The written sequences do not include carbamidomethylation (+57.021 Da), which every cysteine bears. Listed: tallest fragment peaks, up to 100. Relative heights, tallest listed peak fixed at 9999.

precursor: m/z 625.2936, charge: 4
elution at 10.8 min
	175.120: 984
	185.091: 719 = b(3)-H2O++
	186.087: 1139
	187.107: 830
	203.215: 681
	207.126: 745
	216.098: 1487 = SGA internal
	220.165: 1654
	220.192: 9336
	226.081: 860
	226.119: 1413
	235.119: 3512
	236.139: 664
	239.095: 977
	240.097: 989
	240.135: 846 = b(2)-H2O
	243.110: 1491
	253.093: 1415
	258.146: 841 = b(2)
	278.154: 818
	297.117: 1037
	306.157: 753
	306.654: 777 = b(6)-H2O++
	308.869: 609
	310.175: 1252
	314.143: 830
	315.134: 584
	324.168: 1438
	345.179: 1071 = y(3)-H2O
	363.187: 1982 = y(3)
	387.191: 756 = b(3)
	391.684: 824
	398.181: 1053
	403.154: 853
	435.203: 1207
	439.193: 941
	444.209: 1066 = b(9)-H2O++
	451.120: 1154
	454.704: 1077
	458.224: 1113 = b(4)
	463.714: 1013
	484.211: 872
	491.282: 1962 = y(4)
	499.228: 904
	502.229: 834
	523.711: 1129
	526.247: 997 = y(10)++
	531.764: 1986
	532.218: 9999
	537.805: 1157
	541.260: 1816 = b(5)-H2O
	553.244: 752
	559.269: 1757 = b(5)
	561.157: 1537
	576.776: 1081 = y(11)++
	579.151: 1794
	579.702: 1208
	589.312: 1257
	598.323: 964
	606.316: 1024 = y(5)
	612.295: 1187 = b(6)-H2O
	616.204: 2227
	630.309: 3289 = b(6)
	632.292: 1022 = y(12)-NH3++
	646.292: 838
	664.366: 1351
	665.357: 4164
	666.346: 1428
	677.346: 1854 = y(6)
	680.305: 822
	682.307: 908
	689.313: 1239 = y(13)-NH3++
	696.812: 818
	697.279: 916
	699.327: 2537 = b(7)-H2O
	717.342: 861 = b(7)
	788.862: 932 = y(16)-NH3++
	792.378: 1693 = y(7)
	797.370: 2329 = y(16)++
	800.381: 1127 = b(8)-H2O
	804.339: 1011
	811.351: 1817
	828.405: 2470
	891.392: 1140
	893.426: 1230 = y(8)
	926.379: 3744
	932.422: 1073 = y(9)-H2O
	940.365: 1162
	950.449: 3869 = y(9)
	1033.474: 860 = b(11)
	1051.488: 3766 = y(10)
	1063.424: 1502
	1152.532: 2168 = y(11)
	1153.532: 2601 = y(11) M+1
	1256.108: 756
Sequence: KEEATASTSGAANQTTGTDADKTDK [confident, 99%]
Modified residues: none; Formula: C98H164N30O46; Calculated mass: 2497.1416 Da; Matched intensity: 36%; From protein: Polyadenylate-binding protein (PF3D7_1224300, Q8I5H4); Protein's organism: Plasmodium falciparum; Neutral mass: 2497.145 Da; Residues the ladder does not order: K1-E2, T8-S9, G10-A11, A12-Q14, T23-K25

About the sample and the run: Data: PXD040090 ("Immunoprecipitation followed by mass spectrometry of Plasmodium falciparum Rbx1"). The biological source of the sample is Plasmodium falciparum 3D7. Experimental condition: genotype: episomal PfRbx1-myc expression; treatment: Myc-Trap immunoprecipitation; extract: anti-Myc immunoprecipitate eluate. Digested with trypsin. The fragmentation method was HCD, and the measurements were made on Q Exactive HF.